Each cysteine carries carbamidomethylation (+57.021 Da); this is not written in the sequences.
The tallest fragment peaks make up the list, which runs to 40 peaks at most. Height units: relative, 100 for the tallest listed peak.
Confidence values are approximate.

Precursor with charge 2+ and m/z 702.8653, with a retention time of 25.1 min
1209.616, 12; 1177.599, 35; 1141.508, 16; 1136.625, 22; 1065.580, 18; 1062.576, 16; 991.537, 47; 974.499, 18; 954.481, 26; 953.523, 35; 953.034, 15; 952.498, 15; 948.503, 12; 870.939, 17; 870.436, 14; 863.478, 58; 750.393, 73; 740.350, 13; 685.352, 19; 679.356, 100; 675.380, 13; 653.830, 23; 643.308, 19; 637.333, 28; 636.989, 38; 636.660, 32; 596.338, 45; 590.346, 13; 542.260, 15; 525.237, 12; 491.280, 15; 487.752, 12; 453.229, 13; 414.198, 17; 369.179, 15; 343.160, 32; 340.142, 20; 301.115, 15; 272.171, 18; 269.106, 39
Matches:
1. INDAQLAPFYPR | 99%
Calculated monoisotopic mass: 1403.7197 Da
Matched intensity: 45%
Neutral mass: 1403.716 Da
Order not fixed by the main ion series: I1-N2, P8-Y10, P11-R12
Fragment annotation:
- y(2), 272.171
- y(5), 679.356
- y(6), 750.393
- y(7), 863.478
- y(8), 991.537
- y(9), 1062.576
- y(10), 1177.599
- b(3), 343.160
- b(4), 414.198
- b(5), 542.260
- b(6)-H2O, 637.333
- internal NDA, 301.115
Looks chimeric with: MHALIVYDDLSK (2+, m/z 702.86): b(2) 269.106, b(3) 340.142, b(4) 453.229, y(6) 740.350, y(8) 952.498, y(9) 1065.580, y(10) 1136.625

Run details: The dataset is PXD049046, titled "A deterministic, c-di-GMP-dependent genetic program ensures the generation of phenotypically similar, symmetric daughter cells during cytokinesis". The sample was taken from Myxococcus xanthus. Proteolysis was carried out with trypsin. Peptides were fragmented with HCD and the spectra were recorded on Orbitrap Exploris 480.